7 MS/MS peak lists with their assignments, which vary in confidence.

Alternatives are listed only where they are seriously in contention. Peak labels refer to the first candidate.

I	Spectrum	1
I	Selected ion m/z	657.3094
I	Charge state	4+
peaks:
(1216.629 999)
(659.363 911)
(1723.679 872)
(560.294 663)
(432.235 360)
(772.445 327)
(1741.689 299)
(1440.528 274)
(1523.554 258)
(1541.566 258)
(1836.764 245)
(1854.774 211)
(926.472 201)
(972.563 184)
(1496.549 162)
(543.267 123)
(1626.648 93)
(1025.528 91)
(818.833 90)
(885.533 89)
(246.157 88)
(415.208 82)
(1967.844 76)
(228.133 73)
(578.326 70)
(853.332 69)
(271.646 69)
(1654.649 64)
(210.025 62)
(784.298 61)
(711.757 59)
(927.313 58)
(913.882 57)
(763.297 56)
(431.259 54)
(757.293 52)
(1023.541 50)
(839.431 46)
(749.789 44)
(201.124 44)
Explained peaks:
ion	m/z
int. IS	201.124
b3	228.133
y2	246.157
y3-NH3	415.208
y3	432.235
y4-NH3	543.267
y4	560.294
y5	659.363
y6	772.445
y7	885.533
b9	927.313
y8	972.563
b14	1440.528
b15-H2O	1523.554
b15	1541.566
b16	1654.649
b17-H2O	1723.679
b17	1741.689
b18-H2O	1836.764
b18	1854.774
b19	1967.844
Sequences that fit:
  GVATDLGC(cam)DPATEDTISLIVQWAR plus a calcium ion in place of two protons (+37.947 Da), site not determined | 40%
  something else | 60%

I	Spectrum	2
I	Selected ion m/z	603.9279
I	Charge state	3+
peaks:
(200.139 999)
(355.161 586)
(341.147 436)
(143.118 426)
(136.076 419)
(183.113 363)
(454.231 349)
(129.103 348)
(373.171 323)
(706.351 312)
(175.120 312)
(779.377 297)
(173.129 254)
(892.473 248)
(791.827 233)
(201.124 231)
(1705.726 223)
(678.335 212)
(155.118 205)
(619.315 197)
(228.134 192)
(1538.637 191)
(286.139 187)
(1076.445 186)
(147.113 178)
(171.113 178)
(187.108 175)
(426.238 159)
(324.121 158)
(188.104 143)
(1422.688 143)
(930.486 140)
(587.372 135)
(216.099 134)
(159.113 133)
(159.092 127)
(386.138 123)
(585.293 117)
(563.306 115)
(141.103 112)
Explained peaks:
ion	m/z
imm. Y	136.076
y1	175.120
a2	200.139
b2	228.134
y5	619.315
y6	706.351
y13(2+)	791.827
Sequences that fit:
  NLFDENYGLSSTQQR with a calcium ion in place of two protons (+37.947 Da) (unlocalised) | 40%
  something else | 60%

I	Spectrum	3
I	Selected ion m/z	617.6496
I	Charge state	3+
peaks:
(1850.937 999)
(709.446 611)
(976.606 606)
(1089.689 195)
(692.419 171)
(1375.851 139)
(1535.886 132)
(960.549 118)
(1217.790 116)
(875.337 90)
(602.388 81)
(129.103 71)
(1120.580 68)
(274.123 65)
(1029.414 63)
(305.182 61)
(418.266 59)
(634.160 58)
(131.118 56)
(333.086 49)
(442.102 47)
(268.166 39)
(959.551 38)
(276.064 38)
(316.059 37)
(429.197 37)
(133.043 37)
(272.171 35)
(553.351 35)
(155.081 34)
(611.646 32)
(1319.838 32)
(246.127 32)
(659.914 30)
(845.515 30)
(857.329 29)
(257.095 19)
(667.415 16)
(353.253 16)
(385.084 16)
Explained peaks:
ion	m/z
imm. C(cam)	133.043
int. PG	155.081
int. LPG	268.166
y2	272.171
int. DC(cam)	276.064
b3	316.059
int. GDC(cam)	333.086
prec-H2O(3+)	611.646
b6	634.160
y12(2+)	659.914
y6-NH3	692.419
y6	709.446
b8-H2O	857.329
b8	875.337
y9	976.606
b10	1029.414
y10	1089.689
y11	1217.790
y13	1375.851
y14	1535.886
prec	1850.937
Sequences that fit:
  C(pyrocam)GDC(cam)GTKLPGIPALRPR | 70%
  something else | 30%

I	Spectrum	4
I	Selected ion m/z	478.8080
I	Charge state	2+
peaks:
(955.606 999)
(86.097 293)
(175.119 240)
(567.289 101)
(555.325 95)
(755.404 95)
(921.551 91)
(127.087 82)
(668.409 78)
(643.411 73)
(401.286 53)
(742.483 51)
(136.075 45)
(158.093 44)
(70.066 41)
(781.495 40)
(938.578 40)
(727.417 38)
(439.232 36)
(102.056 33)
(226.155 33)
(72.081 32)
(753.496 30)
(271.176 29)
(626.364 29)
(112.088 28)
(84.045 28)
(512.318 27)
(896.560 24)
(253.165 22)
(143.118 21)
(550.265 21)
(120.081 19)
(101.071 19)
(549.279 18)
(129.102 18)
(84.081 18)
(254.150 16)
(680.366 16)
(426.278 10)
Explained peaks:
ion	m/z
imm. V	72.081
imm. E-H2O	84.045
imm. L/I	86.097
imm. E	102.056
imm. R-NH3	112.088
a2	143.118
y1-NH3	158.093
y1	175.119
y2-NH3	271.176
y3	401.286
b4	426.278
y4-H2O	512.318
b5	555.325
b6	668.409
a7	753.496
b7	781.495
prec	955.606
Sequences that fit:
  AVVRELLR via the M+1 peak | 95%

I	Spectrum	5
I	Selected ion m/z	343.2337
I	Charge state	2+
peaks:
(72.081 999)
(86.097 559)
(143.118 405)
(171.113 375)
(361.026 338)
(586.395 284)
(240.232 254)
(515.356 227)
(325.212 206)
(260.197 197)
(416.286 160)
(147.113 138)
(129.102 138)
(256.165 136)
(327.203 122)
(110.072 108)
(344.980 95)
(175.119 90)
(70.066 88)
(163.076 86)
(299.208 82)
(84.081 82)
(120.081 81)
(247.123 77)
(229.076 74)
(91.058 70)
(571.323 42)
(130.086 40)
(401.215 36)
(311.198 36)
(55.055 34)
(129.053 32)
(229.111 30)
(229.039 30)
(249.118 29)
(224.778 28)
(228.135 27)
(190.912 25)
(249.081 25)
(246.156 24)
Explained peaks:
ion	m/z
imm. V	72.081
imm. K-NH3	84.081
imm. L/I	86.097
y1-H2O	129.102
y1-NH3	130.086
a2	143.118
y1	147.113
b2	171.113
int. AVG	228.135
int. VGV	256.165
y2	260.197
a4	299.208
b4	327.203
y4	416.286
y5	515.356
y6	586.395
Sequences that fit:
  VAVGVIK | 55%
  AVVGVLK | 40%
The fragments do not clearly separate these candidates.

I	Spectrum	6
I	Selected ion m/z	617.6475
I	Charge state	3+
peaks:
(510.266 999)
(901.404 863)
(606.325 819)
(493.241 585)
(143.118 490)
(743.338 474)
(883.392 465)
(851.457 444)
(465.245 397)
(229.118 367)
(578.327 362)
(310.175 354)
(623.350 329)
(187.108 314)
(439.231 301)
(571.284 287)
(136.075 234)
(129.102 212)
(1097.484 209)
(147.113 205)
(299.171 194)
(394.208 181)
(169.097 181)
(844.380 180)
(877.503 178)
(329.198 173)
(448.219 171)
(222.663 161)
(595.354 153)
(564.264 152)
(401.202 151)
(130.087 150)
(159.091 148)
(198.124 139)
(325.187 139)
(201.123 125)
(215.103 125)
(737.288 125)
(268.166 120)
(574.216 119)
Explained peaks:
ion	m/z
y1-H2O	129.102
y1-NH3	130.087
imm. Y	136.075
y1	147.113
int. DV-CO	187.108
int. ID-CO	201.123
int. DV	215.103
int. ID	229.118
int. LNA	299.171
y2	310.175
b3	325.187
b4	439.231
b5-NH3	493.241
b5	510.266
y4	571.284
a6	595.354
b6-NH3	606.325
b6	623.350
y6	743.338
y7	844.380
b8	851.457
y8-H2O	883.392
y8	901.404
y10-H2O	1097.484
Sequences that fit:
  (cam)-GPLNALIDVGTGDNFYK | 65%
  something else | 35%

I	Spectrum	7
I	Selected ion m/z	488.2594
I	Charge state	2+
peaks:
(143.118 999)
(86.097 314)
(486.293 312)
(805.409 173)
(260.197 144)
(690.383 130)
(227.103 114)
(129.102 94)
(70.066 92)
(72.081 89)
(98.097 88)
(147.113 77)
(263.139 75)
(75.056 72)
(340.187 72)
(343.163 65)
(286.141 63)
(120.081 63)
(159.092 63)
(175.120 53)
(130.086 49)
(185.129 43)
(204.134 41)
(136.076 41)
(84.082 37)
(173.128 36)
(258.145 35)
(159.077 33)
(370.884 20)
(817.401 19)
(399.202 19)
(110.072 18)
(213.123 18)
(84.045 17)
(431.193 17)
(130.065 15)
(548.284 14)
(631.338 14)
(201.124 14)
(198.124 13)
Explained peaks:
ion	m/z
imm. P	70.066
imm. E-H2O	84.045
imm. K-NH3	84.082
imm. L/I	86.097
imm. F	120.081
y1-H2O	129.102
y1-NH3	130.086
a1	143.118
y1	147.113
int. PE	227.103
a2	258.145
y2	260.197
b2	286.141
int. PEL	340.187
b3	343.163
int. GFPE	431.193
y4	486.293
y6	690.383
y7	805.409
Sequences that fit:
  (cam)-IDGFPELK | 85%
  something else | 15%

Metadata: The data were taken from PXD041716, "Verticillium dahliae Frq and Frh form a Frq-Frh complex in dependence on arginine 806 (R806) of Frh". The sample under study is from Verticillium dahliae JR2. Digest: trypsin. Mass spectrometer: Q Exactive HF. The peak lists were processed by MaxQuant, which moves fragments of known charge to their 1+ m/z.